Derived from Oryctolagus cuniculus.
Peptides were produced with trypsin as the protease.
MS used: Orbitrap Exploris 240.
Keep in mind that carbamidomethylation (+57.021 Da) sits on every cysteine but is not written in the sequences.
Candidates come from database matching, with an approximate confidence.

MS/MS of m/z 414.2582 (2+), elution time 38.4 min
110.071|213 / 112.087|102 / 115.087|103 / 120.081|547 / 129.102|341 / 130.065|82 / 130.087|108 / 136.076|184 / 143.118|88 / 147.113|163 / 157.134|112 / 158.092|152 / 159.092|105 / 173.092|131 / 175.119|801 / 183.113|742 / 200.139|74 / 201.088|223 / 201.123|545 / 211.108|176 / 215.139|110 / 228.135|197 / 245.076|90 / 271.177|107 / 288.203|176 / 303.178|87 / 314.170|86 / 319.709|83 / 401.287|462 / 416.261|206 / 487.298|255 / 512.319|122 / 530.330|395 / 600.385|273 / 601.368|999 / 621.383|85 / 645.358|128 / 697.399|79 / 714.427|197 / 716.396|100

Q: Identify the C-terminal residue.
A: R (arginine).

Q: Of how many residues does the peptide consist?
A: Residues: 7.

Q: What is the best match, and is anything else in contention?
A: LNLALQR [very strong, 99%]

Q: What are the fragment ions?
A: y1 at 175.119; y5 at 600.385; y4 at 487.298; y3 at 416.261; b2 at 228.135; y6 at 714.427; b2-NH3 at 211.108; y1-NH3 at 158.092; immonium R-NH3 at 112.087; y2 at 303.178; y6-NH3 at 697.399; a2 at 200.139

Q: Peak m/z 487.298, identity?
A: m/z 487.298 = y4; the last 4 residues (ALQR), charge 1+.

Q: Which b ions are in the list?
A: b2.

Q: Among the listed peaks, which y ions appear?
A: y1, y2, y3, y4, y5 and y6.